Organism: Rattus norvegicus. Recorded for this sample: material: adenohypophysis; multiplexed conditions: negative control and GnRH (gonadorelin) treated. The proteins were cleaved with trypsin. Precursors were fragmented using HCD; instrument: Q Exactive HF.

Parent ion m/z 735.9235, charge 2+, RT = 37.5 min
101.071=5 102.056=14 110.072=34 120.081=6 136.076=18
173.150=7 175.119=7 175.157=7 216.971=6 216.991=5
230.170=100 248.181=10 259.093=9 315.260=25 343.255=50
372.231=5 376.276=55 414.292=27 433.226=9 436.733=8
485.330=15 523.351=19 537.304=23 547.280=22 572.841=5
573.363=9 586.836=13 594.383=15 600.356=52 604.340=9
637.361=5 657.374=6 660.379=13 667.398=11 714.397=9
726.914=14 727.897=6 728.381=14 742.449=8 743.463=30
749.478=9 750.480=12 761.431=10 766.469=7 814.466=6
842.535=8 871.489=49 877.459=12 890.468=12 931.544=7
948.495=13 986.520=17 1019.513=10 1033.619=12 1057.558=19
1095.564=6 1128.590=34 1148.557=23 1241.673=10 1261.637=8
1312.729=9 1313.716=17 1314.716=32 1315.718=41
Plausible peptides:
- [TMT6plex]-IAADGGYAFK[TMT6plex] [confident]
Mods: a TMT 6/10/11-plex tag on the N-terminus and a TMT 6/10/11-plex tag on K10; Chemical formula: C63[13C]8H109N13[15N]2O18; Calculated mass: 1469.8284 Da; Intensity explained: 52%; Bonds covered: 9 of 9; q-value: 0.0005; Organism: Escherichia coli; Termini: one end was not made by the enzyme
Fragment matches: {"120.08": "imm. F", "136.08": "imm. Y", "230.17": "whole tag", "315.26": "a1", "343.26": "b1", "376.28": "y1", "414.29": "b2", "485.33": "b3", "523.35": "y2", "594.38": "y3", "600.36": "b4", "657.37": "b5", "714.40": "b6", "726.91": "precursor-H2O²⁺", "814.47": "y5", "871.49": "y6", "877.46": "b7", "948.50": "b8", "986.52": "y7", "1057.56": "y8", "1095.56": "b9", "1128.59": "y9"}